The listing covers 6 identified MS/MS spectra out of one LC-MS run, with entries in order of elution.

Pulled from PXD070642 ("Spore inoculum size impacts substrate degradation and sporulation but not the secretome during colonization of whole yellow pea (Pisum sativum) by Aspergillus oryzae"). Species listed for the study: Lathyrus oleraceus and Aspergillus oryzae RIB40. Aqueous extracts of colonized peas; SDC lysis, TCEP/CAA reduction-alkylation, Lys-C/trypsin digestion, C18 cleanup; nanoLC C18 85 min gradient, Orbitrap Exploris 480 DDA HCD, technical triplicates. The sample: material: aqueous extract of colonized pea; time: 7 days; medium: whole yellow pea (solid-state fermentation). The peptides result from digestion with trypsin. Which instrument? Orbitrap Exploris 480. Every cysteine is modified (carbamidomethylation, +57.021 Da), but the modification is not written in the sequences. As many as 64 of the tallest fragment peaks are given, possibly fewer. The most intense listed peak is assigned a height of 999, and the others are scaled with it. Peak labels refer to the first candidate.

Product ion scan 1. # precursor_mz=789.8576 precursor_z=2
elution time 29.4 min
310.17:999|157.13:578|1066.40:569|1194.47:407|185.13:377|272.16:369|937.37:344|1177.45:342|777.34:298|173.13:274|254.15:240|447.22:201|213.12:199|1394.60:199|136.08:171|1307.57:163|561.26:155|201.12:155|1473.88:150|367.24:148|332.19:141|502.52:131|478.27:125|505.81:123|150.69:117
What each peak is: a2 = 157.13, internal-IS-CO = 173.13, b2 = 185.13, internal-IS = 201.12, b3-H2O = 254.15, b3 = 272.16, y3 = 332.19, b4-H2O = 367.24, y4 = 447.22, y5 = 561.26, y7 = 777.34, y8 = 937.37, y9 = 1066.40, y10-NH3 = 1177.45, y10 = 1194.47, y11 = 1307.57, y12 = 1394.60
Match: AISLQECSENN[Deamidated]GQK - 98%
Measured neutral mass: 1577.701 Da

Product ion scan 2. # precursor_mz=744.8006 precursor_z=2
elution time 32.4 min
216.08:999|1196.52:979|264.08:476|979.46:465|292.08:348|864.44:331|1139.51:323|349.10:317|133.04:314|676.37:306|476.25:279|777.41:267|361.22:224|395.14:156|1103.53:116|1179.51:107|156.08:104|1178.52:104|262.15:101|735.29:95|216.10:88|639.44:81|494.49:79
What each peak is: a1 = 133.04, y2 = 262.15, a2 = 264.08, b2 = 292.08, b3 = 349.10, y3 = 361.22, y4 = 476.25, y6 = 676.37, p-H2O++ = 735.29, y7 = 777.41, y8 = 864.44, y9 = 979.46, y10 = 1139.51, y11-H2O = 1178.52, y11-NH3 = 1179.51, y11 = 1196.52
Match: CMGCDSTSIDVSR selected as M+1 - 99%
Measured neutral mass: 1487.587 Da (M+1 peak)

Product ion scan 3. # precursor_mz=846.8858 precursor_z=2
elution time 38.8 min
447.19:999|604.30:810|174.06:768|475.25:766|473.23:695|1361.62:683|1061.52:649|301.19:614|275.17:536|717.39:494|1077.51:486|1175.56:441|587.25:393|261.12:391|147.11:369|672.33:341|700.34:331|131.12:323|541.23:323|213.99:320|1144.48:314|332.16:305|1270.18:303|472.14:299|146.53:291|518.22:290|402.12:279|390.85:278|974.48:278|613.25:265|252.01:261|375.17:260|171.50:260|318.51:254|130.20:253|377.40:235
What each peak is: y1 = 147.11, y2 = 275.17, b2 = 332.16, b3 = 447.19, y4 = 475.25, b4 = 518.22, y5 = 604.30, y6 = 717.39, y8 = 974.48, y9 = 1061.52, y10 = 1175.56, y12 = 1361.62
Match: LW[Dioxidation]DANSEQIEAEQK - 90%
Measured neutral mass: 1691.757 Da

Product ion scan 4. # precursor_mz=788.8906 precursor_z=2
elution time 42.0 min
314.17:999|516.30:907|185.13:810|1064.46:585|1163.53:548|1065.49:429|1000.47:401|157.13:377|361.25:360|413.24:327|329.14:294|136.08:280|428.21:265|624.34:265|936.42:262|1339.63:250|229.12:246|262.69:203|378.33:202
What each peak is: a2 = 157.13, b2 = 185.13, internal-EV = 229.12, b3 = 314.17, b4 = 413.24, y7 = 936.42, y8-CH4SO = 1000.47, y8 = 1064.46, y9 = 1163.53
Match: ALEVVQEEQM[Oxidation]VER selected as M+1 - 90%
Measured neutral mass: 1575.767 Da (M+1 peak)

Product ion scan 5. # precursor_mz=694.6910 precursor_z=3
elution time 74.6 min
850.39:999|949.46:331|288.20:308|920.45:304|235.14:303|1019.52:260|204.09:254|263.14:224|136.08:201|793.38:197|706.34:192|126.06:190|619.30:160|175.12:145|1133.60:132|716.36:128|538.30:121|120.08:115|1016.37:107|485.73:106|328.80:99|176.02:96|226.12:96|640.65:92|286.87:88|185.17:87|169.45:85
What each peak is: immonium F = 120.08, immonium Y = 136.08, y1 = 175.12, internal-PGA = 226.12, a2 = 235.14, b2 = 263.14, y2 = 288.20, y5 = 619.30, y6 = 706.34, b7 = 716.36, y7 = 793.38, y8 = 850.39, b9 = 920.45, y9 = 949.46, b10 = 1019.52
Match: YVVEPGAFGVLVGSSSEDIR selected as M+1 - 99%
Measured neutral mass: 2081.051 Da (M+1 peak)

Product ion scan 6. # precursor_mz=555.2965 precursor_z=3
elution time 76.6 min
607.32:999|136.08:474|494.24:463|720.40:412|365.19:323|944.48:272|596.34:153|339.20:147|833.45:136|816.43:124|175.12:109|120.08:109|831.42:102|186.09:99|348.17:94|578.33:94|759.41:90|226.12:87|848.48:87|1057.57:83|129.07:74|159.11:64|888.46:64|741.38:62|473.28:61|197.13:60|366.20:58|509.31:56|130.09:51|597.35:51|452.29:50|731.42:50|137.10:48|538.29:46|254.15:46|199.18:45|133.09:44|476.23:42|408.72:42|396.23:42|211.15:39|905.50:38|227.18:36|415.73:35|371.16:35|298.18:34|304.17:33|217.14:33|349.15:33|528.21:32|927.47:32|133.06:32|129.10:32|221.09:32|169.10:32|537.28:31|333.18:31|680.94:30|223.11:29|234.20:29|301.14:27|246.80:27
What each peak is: immonium Y = 136.08, y1 = 175.12, internal-GQ = 186.09, internal-IL-CO = 199.18, b2 = 211.15, internal-YG = 221.09, internal-PQ = 226.12, internal-IL = 227.18, y4++ = 304.17, b3 = 339.20, y2-NH3 = 348.17, internal-YGQ = 349.15, y2 = 365.19, internal-PQIG = 396.23, y6-H2O++ = 415.73, b4 = 452.29, y3-H2O = 476.23, y3 = 494.24, b5 = 509.31, b6-H2O = 578.33, b6 = 596.34, y4 = 607.32, y5 = 720.40, b7-H2O = 741.38, b7 = 759.41, b8 = 816.43, y7-NH3 = 888.46, y7 = 905.50, b9-NH3 = 927.47, b9 = 944.48, b10 = 1057.57
Match: LPQIGSYGQILEW[Trp->Kynurenin]R - 85%
Measured neutral mass: 1662.868 Da